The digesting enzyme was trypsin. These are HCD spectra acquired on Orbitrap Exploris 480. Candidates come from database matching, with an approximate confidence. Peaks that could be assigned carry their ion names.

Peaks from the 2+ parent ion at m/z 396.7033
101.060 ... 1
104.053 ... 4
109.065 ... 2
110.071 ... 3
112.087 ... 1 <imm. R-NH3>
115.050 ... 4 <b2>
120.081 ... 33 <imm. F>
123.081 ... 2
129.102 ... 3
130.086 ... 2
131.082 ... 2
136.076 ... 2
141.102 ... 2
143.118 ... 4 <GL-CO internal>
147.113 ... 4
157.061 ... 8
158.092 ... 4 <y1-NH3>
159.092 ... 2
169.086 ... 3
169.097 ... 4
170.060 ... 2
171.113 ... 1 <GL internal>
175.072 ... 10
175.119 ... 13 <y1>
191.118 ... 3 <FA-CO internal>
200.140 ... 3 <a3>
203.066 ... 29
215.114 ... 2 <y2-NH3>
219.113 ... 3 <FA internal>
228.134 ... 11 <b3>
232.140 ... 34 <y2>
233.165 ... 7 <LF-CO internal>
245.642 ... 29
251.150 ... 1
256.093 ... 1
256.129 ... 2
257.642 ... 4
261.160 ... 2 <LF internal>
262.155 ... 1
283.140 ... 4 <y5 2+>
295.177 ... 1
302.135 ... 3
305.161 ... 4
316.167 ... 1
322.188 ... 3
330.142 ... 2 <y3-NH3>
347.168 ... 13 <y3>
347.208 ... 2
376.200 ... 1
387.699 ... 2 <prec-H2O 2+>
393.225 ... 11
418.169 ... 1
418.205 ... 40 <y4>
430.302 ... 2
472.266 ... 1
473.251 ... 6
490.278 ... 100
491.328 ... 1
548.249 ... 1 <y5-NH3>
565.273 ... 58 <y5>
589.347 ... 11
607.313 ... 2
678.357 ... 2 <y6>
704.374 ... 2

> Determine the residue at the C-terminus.
R, that is, arginine.

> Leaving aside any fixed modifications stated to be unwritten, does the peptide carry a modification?
No, none.

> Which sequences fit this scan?
GGLFADGR (99%)

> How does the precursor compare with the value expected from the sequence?
Computed m/z 396.7036, giving -0.7 ppm error.

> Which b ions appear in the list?
b2 and b3.

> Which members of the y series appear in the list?
y1, y2, y3, y4, y5 and y6.